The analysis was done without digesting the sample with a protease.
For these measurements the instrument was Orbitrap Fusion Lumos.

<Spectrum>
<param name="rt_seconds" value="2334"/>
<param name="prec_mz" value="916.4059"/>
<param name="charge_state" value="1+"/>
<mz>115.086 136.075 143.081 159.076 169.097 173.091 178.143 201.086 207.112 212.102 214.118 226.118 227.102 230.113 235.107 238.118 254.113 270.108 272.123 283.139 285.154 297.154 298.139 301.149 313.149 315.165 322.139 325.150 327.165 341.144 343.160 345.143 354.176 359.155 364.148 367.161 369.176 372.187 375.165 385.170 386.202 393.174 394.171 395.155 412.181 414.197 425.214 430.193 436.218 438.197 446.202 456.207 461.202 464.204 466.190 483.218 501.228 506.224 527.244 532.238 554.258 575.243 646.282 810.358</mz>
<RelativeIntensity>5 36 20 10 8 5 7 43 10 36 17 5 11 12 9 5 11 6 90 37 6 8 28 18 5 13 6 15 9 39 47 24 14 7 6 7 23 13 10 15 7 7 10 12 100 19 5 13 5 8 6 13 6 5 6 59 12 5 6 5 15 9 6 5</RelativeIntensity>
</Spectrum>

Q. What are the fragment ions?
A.
| m/z | ion |
|---|---|
| 345.14 | y2 |
| 201.09 | b2 |
| 272.12 | b3 |
| 343.16 | b4 |
| 414.20 | b5 |
| 501.23 | b6 |
| 325.15 | b4-H2O |
| 483.22 | b6-H2O |
| 554.26 | b7-H2O |
| 173.09 | a2 |
| 315.17 | a4 |
| 386.20 | a5 |
| 212.10 | AAS-H2O internal |
| 214.12 | AAA internal |
| 230.11 | AAS internal |
| 301.15 | AAAS internal |
| 322.14 | SAY internal |
| 393.17 | ASAY internal |
| 136.08 | Y immonium |

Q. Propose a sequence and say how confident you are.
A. AEAAASAYY
Confidence: 0.99

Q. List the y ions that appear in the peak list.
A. y2.

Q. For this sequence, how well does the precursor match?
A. A theoretical m/z of 916.4047 puts the error at +1.3 ppm.

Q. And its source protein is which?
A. WW domain-binding protein 2 (WBP2, Q969T9), residues 224 to 232.

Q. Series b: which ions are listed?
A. b2, b3, b4, b5 and b6.